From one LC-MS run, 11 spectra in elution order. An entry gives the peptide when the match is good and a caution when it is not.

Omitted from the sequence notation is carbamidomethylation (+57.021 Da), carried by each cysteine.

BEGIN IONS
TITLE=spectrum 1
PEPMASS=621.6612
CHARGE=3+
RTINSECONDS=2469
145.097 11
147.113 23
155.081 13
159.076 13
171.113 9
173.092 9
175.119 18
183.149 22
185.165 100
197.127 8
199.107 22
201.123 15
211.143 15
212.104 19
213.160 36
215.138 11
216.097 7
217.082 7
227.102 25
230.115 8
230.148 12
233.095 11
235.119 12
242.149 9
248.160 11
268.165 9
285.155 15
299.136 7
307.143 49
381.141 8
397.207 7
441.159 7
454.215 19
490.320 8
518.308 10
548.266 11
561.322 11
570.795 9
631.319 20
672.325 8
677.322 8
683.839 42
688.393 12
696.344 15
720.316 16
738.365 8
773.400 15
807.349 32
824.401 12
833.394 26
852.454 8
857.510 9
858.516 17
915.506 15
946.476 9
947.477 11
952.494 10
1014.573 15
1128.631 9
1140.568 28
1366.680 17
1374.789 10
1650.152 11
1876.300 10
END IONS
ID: LVLGNPESTKQELFCK
Posterior probability: 99%
Ions assigned: 147.113 (y1), 185.165 (a2), 213.160 (b2), 285.155 (internal-LGN), 307.143 (y2), 454.215 (y3), 570.795 (y9++), 683.839 (y11++), 696.344 (y5), 824.401 (y6), 952.494 (y7), 1140.568 (y9), 1366.680 (y11)

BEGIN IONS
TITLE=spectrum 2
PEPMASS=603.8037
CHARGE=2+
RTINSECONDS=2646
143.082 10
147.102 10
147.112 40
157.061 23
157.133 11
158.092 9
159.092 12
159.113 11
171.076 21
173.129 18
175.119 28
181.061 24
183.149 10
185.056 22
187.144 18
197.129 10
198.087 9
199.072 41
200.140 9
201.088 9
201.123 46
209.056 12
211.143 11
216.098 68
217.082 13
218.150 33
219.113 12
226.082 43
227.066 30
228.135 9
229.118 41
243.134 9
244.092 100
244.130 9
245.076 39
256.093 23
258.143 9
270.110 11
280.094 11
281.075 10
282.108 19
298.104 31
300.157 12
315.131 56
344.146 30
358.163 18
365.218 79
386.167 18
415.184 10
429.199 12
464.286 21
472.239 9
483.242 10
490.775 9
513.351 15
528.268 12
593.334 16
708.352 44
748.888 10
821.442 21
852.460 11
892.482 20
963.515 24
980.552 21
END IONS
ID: NEAALDEVFAK
Posterior probability: 99%
Ions assigned: 143.082 (internal-AA), 147.112 (y1), 200.140 (y2-H2O), 201.088 (internal-EA), 201.123 (y2-NH3), 216.098 (a2), 217.082 (internal-DE-CO), 218.150 (y2), 219.113 (internal-FA), 226.082 (b2-H2O), 227.066 (b2-NH3), 229.118 (internal-LD), 244.092 (b2), 245.076 (internal-DE), 298.104 (b3-NH3), 300.157 (internal-ALD), 315.131 (b3), 344.146 (internal-DEV), 358.163 (internal-LDE), 365.218 (y3), 386.167 (b4), 429.199 (internal-ALDE), 464.286 (y4), 593.334 (y5), 708.352 (y6), 821.442 (y7), 892.482 (y8), 963.515 (y9)

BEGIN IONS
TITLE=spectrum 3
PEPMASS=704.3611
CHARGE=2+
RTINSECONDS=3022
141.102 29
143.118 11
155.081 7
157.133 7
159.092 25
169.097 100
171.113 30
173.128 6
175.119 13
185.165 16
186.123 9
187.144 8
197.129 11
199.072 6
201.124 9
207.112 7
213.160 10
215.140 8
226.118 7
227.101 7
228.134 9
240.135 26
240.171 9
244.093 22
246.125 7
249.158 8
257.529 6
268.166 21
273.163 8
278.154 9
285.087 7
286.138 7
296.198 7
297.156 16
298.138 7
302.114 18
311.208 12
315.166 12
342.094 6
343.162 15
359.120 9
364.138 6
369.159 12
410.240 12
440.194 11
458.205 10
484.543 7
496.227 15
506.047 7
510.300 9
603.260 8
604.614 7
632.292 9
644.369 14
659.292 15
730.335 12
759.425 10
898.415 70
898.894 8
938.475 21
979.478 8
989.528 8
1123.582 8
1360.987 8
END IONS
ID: LGAPAVPAAYSMMK via the M+1 peak
Posterior probability: 98%
Ions assigned: 143.118 (a2), 171.113 (b2), 226.118 (internal-GAP), 240.135 (internal-APA), 268.166 (internal-PAV), 278.154 (y2), 297.156 (internal-GAPA), 410.240 (b5), 496.227 (y4), 659.292 (y5), 730.335 (y6), 898.415 (y8), 979.478 (y9-H2O)

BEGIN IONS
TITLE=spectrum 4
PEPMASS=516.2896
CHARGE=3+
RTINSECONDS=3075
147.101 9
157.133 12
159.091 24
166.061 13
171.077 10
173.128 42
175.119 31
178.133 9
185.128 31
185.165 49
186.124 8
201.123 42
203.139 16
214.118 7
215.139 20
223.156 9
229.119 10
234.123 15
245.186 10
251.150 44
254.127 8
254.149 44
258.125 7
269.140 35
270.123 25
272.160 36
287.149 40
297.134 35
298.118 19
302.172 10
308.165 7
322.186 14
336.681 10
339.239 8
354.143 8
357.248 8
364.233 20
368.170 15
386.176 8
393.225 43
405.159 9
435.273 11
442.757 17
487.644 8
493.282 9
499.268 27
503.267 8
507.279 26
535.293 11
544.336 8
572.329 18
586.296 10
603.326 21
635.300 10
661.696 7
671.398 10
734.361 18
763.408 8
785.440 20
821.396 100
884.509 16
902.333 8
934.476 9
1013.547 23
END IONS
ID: LHLAHVNVELTSLT
Posterior probability: 99%
Ions assigned: 215.139 (y2-H2O), 223.156 (a2), 251.150 (b2), 302.172 (y3-H2O), 322.186 (internal-HLA), 364.233 (b3), 393.225 (b7++), 435.273 (b4), 442.757 (b8++), 507.279 (b9++), 544.336 (a5), 572.329 (b5), 671.398 (b6), 785.440 (b7), 884.509 (b8), 1013.547 (b9)

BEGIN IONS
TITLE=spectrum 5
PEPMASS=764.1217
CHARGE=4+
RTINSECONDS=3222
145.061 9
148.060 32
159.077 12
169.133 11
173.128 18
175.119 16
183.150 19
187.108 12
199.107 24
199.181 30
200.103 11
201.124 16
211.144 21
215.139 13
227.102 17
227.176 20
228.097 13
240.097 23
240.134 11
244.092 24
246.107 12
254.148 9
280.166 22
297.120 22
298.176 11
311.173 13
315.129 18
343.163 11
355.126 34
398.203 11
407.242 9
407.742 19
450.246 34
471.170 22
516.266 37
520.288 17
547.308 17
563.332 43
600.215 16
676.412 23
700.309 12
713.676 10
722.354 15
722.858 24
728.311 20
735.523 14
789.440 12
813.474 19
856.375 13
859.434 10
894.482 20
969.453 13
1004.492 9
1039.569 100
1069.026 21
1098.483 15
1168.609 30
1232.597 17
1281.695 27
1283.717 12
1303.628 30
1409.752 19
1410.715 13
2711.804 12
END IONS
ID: SGTSLEQDVPEEDEKQIEPEHLIGFAR
Posterior probability: 90%
Ions assigned: 145.061 (b2), 175.119 (y1), 228.097 (b3-H2O), 246.107 (b3), 315.129 (b4-H2O), 343.163 (internal-QDV), 407.242 (y7++), 450.246 (y4), 471.170 (internal-PEED), 520.288 (y9++), 563.332 (y5), 600.215 (internal-PEEDE), 676.412 (y6), 728.311 (internal-PEEDEK), 813.474 (y7), 1039.569 (y9), 1069.026 (y18++), 1168.609 (y10), 1281.695 (y11), 1409.752 (y12)

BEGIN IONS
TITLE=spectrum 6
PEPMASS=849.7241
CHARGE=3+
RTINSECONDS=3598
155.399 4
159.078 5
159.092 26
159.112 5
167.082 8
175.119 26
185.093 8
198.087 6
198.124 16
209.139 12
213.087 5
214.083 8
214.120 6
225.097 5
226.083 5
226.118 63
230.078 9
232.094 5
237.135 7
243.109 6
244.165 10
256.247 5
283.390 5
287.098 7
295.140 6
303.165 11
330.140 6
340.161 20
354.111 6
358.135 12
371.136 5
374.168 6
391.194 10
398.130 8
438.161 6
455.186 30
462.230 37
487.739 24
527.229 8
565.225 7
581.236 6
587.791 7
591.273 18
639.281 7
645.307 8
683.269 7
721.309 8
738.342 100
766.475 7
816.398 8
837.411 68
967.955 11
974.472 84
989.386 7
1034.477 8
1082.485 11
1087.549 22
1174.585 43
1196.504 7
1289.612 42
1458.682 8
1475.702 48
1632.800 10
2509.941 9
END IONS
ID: ASPQNDGASSGVWDSIHVFEASER via the M+1 peak
Posterior probability: 95%
Ions assigned: 159.078 (b2), 159.092 (W immonium), 167.082 (internal-SP-H2O), 175.119 (y1), 185.093 (internal-SP), 198.124 (internal-PQ-CO), 209.139 (internal-HV-CO), 214.083 (internal-SSG-H2O), 226.118 (internal-PQ), 230.078 (internal-ND), 232.094 (internal-SSG), 237.135 (internal-HV), 243.109 (internal-QN), 287.098 (internal-NDG), 340.161 (internal-PQN), 358.135 (internal-QND), 374.168 (y3-NH3), 391.194 (y3), 455.186 (internal-PQND), 462.230 (y4), 487.739 (y8++), 587.791 (y10++), 591.273 (y5), 645.307 (y11++), 721.309 (y6-NH3), 738.342 (y6), 816.398 (y14++), 837.411 (y7), 974.472 (y8), 1087.549 (y9), 1174.585 (y10), 1289.612 (y11), 1458.682 (y12-NH3), 1475.702 (y12)

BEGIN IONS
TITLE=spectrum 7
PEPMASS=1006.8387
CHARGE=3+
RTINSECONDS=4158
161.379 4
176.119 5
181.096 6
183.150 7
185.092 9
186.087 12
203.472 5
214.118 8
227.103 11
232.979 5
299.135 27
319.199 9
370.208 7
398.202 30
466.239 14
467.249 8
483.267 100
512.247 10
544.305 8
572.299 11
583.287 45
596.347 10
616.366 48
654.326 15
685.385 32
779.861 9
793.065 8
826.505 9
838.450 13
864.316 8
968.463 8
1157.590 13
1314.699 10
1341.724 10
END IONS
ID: KTGEGVIPEFSIDNSQSEFLNQLPPNR via the M+2 peak
Posterior probability: 55%
Runners-up: anything else, probability 45%
Ions assigned: 227.103 (internal-PE), 398.202 (b4-H2O), 466.239 (y4-NH3), 483.267 (y4), 544.305 (a6), 572.299 (b6), 596.347 (y5), 685.385 (b7), 838.450 (y7), 1314.699 (y11)

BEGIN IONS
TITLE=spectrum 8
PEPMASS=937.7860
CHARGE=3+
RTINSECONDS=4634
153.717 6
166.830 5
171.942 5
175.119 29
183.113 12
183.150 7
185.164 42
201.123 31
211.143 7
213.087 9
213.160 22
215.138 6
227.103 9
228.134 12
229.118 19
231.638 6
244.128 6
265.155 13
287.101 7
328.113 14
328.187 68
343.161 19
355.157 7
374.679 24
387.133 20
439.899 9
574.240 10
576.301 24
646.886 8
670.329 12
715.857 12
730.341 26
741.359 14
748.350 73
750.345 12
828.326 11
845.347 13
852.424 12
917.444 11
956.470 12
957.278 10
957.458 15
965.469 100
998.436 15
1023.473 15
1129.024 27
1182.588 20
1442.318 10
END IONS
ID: LVDLNPDDPECLGLAVLGGN[+0.9840]GDMNRR
Posterior probability: 90%
Ions assigned: 175.119 (y1), 185.164 (a2), 201.123 (internal-DL-CO), 213.087 (internal-PD), 213.160 (b2), 227.103 (internal-PE), 228.134 (internal-LN), 229.118 (internal-DL), 287.101 (internal-GGN[+0.9840]G), 328.113 (internal-PDD), 328.187 (b3), 343.161 (internal-DLN), 374.679 (y6++), 387.133 (internal-PEC), 576.301 (y4), 715.857 (y14++), 730.341 (y6-H2O), 748.350 (y6), 852.424 (y16++), 956.470 (y18-H2O++), 965.469 (y18++), 1129.024 (y21++)

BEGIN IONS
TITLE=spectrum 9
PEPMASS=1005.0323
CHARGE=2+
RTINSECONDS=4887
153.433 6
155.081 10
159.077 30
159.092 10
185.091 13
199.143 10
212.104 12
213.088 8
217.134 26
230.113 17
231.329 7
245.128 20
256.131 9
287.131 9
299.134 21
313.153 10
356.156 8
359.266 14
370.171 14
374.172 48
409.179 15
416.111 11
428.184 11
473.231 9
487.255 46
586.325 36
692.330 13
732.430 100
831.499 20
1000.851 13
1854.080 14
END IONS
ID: TGASAGATESFVVVPFELVK
Posterior probability: 90%
Ions assigned: 159.077 (b2), 212.104 (b3-H2O), 230.113 (b3), 299.134 (b4-H2O), 359.266 (y3), 370.171 (b5-H2O), 374.172 (internal-PFE), 487.255 (internal-PFEL), 586.325 (internal-PFELV), 732.430 (y6), 831.499 (y7)

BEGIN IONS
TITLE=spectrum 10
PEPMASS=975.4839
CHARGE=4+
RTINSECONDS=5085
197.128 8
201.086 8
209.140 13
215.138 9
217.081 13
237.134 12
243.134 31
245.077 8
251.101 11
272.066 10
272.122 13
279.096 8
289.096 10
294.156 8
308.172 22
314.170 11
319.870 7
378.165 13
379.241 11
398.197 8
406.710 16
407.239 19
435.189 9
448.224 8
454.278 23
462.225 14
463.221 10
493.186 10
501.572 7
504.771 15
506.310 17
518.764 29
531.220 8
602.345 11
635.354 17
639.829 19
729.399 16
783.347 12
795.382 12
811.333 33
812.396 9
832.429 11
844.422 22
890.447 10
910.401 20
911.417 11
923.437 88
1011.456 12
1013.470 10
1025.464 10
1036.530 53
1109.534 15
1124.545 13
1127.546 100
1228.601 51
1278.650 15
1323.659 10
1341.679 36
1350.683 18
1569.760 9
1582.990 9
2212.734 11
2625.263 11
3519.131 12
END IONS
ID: IGHVVECQILEALGVDYVDESEVLTPADDQFHVAK via the M+3 peak
Posterior probability: 90%
Ions assigned: 197.128 (internal-LT-H2O), 201.086 (internal-EA), 209.140 (internal-HV-CO), 215.138 (internal-LT), 217.081 (internal-ES), 237.134 (internal-HV), 243.134 (internal-LE), 245.077 (internal-DE), 251.101 (internal-DY-CO), 272.122 (internal-GVD), 279.096 (internal-DY), 289.096 (internal-CQ), 294.156 (internal-GHV), 308.172 (b3), 314.170 (internal-LEA), 378.165 (internal-VDY), 398.197 (b7++), 407.239 (b4), 435.189 (internal-GVDY), 454.278 (y4), 462.225 (b8++), 506.310 (b5), 518.764 (b9++), 531.220 (internal-ECQI), 635.354 (b6), 639.829 (b11++), 729.399 (y6), 795.382 (b7), 844.422 (y7), 923.437 (b8), 1013.470 (y9-NH3), 1036.530 (b9), 1109.534 (y10-H2O), 1127.546 (y10), 1228.601 (y11), 1278.650 (b11), 1323.659 (y12-H2O), 1341.679 (y12)

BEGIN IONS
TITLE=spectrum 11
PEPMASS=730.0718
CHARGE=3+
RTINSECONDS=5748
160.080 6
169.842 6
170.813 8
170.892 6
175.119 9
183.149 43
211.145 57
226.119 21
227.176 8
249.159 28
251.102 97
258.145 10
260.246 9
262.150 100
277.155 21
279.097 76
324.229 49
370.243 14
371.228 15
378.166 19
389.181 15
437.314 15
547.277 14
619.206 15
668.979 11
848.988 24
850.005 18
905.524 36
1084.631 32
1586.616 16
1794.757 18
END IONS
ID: DYVLSQGALRPLLTLLGDSR via the M+1 peak
Posterior probability: 90%
Ions assigned: 175.119 (y1), 183.149 (internal-PL-CO), 211.145 (internal-PL), 227.176 (internal-LL), 251.102 (a2), 262.150 (y2), 279.097 (b2), 324.229 (internal-PLL), 378.166 (b3), 547.277 (y5), 848.988 (y16++), 905.524 (y17++), 1084.631 (y10)

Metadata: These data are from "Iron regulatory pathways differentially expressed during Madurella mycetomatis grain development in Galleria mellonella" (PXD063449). The sample derives from Madurella mycetomatis. Recorded for this sample: strain: MM55; material: mycelia; treatment: iron limitation; time: 7 days; medium: iron-deplete yeast nitrogen base with glucose and glutamine, pH 6.5; extract: SDS lysate, FASP tryptic digest. Protein cleavage by trypsin. Run on Q Exactive, fragmented with HCD.